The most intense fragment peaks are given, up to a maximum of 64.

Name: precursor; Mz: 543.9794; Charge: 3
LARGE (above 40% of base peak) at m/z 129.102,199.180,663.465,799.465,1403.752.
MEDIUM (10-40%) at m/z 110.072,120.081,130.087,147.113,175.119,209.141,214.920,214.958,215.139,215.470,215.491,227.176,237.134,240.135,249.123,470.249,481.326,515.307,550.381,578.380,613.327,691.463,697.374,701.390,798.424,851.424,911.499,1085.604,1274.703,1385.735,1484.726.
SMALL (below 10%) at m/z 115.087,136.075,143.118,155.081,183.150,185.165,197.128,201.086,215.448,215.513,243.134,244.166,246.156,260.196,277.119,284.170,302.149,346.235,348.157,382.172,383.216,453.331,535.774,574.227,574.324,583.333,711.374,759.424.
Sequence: IIEFAEKPKGEQLK [90%]
PTMs: none | Molecular formula: C75H124N18O22 | Error: +1.6 ppm | Cleavages seen: 6 of 13 | Neutral mass: 1628.916 Da | Order taken from the database: F4-A5, E6-K7, P8-Q12
Assignments:
* 199.180 = a2
* 129.102 = y1-H2O
* 799.465 = y7
* 1403.752 = y12
* 227.176 = b2
* 1274.703 = y11
* 147.113 = y1
* 1385.735 = y12-H2O
* 130.087 = y1-NH3
* 613.327 = b11-NH3++
* 120.081 = Imm-F
* 260.196 = y2
* 348.157 = internal EFA
* 574.324 = b5

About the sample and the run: The sample was prepared from Brachypodium distachyon. Experimental condition: material: leaf; health: healthy; extract: co-immunoprecipitation eluate, in-gel trypsin digest. Proteins were proteolysed with trypsin. The instrument was Q Exactive HF. These are deconvoluted peaks, so an ion of higher charge, the precursor included, can appear at its 1+ m/z.